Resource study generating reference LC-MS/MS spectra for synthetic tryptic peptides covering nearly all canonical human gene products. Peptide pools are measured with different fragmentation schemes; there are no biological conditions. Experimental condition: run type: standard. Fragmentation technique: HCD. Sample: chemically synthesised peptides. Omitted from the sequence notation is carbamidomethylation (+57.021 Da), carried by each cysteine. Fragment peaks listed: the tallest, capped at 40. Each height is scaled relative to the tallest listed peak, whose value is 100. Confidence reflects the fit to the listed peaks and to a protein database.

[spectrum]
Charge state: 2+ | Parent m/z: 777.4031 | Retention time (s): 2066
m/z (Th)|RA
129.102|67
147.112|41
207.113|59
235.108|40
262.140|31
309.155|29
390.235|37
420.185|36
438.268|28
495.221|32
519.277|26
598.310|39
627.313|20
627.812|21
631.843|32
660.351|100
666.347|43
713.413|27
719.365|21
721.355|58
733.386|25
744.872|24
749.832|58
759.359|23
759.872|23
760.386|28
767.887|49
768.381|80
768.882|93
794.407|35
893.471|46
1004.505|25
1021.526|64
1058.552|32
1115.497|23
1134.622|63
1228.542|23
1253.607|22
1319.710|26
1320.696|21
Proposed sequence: SFGQLQVQFEKDK [firm]
Formula: C70H108N18O22
Calculated mass: 1552.7886 Da
Matched intensity: 62%
Bonds covered: 11 of 12
Order not shown by the fragments: S1-F2
Assignments: 129.102 = y1-18 | 147.112 = y1 | 207.113 = a2 | 235.108 = b2 | 262.140 = y2 | 390.235 = y3 | 420.185 = b4 | 519.277 = y4 | 631.843 = y10(2+) | 660.351 = y11(2+) | 666.347 = y5 | 760.386 = b7 | 768.381 = p-18(2+) | 768.882 = p-17(2+) | 794.407 = y6 | 893.471 = y7 | 1004.505 = y8-17 | 1021.526 = y8 | 1134.622 = y9 | 1319.710 = y11